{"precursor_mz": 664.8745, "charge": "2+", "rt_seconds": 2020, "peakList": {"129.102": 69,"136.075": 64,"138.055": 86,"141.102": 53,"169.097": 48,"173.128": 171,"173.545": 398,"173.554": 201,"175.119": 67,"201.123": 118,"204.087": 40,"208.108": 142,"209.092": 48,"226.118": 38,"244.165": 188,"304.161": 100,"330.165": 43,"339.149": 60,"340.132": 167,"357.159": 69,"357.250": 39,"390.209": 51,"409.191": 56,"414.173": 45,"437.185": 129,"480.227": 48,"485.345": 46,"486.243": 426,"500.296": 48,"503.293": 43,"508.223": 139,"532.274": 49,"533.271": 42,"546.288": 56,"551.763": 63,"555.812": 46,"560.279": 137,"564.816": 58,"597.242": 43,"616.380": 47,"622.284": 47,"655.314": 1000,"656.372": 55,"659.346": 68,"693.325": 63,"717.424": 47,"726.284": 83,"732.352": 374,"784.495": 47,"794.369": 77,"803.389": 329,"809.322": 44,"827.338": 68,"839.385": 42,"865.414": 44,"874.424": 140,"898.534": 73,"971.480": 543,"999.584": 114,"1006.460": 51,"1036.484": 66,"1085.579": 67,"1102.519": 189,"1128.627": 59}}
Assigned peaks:
244.165: y2+
357.250: y3+
485.345: y4+
784.495: y7+
898.534: y8+
999.584: y9+
500.296: y9++
1128.627: y10+
564.816: y10++
201.123: b2+
330.165: b3+
1085.579: b10+
129.102: y1-H2O+
555.812: y10-H2O++
173.128: a2+
Peptide: SLETNGEIKLPK (confidence 99%)
Modified residues: none
Mass error: -0.2 ppm
Intensity explained: 16%
Bonds covered: 7 of 11
Probable second peptide in the scan: QPMPAAGELEER/2 at m/z 664.32, with y1+ 175.119, b2+ 226.118, y2+ 304.161, b3+ 357.159, y4+ 546.288, y6+ 732.352, y7+ 803.389, y8+ 874.424, y9+ 971.480, y10+ 1102.519

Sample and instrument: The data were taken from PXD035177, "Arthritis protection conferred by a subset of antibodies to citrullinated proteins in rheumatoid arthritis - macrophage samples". The origin of the sample is Mus musculus. Sample conditions: material: macrophage protein extract; treatment: LPS stimulation overnight; dose: 500 ng/ml LPS; extract: immunoprecipitation with biotinylated monoclonal antibody. enzyme=trypsin. Spectra from Orbitrap Fusion Lumos, fragmentation method HCD.